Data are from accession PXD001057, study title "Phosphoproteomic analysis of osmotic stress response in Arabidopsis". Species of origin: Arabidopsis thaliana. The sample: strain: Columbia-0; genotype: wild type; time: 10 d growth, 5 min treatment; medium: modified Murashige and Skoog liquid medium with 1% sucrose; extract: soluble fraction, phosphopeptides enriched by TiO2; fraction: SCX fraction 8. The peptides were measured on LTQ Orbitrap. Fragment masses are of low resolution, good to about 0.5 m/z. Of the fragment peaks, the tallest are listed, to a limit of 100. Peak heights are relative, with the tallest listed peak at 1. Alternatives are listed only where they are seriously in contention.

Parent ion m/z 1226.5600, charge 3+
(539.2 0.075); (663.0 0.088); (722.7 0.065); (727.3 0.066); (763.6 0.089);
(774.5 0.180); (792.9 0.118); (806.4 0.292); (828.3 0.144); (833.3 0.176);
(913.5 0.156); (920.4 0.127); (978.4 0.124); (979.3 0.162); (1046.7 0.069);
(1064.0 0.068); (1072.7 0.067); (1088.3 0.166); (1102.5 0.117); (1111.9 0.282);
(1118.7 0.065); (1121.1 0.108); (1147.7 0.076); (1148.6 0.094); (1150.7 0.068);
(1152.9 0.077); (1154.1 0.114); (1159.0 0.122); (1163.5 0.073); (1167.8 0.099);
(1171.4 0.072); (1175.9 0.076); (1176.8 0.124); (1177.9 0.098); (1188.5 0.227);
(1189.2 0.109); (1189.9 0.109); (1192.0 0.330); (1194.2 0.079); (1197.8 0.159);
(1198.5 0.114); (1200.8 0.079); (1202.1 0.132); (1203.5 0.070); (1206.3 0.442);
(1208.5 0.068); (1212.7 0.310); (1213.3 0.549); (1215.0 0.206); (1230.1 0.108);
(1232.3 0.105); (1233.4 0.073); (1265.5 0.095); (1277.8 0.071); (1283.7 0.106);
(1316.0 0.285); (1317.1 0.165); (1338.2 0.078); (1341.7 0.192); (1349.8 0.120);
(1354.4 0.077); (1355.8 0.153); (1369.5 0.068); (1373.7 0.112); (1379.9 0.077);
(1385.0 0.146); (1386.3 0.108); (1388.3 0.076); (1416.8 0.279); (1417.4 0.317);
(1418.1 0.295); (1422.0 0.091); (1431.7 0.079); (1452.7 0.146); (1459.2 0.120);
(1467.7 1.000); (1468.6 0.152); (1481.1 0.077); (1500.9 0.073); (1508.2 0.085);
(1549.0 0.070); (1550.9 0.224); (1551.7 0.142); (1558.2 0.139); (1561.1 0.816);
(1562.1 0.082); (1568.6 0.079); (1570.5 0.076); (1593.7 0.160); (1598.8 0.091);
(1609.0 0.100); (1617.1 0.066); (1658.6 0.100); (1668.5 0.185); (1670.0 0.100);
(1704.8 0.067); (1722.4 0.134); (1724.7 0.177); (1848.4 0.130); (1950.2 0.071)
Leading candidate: not identified